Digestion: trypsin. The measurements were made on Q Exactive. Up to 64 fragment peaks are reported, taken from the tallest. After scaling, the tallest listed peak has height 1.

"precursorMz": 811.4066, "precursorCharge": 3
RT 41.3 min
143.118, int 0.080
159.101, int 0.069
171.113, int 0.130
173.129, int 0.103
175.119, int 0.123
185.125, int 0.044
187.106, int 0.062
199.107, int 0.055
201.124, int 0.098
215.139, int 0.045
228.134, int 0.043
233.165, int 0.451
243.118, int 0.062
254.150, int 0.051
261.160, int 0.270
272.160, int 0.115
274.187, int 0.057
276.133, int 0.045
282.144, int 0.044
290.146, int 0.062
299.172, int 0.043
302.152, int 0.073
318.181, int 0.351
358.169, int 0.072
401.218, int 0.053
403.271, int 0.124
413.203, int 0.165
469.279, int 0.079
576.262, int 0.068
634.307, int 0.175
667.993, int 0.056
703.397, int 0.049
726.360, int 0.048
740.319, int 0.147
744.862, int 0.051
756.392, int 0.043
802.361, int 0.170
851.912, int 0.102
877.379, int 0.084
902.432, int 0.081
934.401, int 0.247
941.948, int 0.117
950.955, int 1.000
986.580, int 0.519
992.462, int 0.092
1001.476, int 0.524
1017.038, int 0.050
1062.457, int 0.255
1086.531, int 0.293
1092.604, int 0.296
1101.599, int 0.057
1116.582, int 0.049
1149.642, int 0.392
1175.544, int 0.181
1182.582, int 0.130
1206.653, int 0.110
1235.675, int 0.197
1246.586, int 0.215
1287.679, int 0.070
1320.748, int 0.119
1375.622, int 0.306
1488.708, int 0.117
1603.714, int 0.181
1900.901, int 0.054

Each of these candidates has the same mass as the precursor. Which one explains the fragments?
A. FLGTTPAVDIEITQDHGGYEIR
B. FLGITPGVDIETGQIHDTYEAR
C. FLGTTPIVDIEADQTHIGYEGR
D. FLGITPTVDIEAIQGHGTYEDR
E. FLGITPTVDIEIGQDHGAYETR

Answer: D

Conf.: 99%
Peak identities:
143.118 internal-LG-CO
171.113 internal-LG
173.129 internal-TV-CO
175.119 y1+
199.107 internal-TP
201.124 internal-TV
215.139 internal-IT
233.165 a2+
254.150 internal-GIT-H2O
261.160 b2+
272.160 internal-GIT
290.146 y2+
299.172 internal-IQG
318.181 b3+
413.203 internal-PTVD
740.319 y6+
744.862 y13++
851.912 y15++
877.379 y7+
902.432 y16++
934.401 y8+
941.948 y17-H2O++
950.955 y17++
1001.476 y18++
1062.457 y9+
1086.531 y20++
1175.544 y10+
1246.586 y11+
1375.622 y12+
1488.708 y13+
1900.901 y17+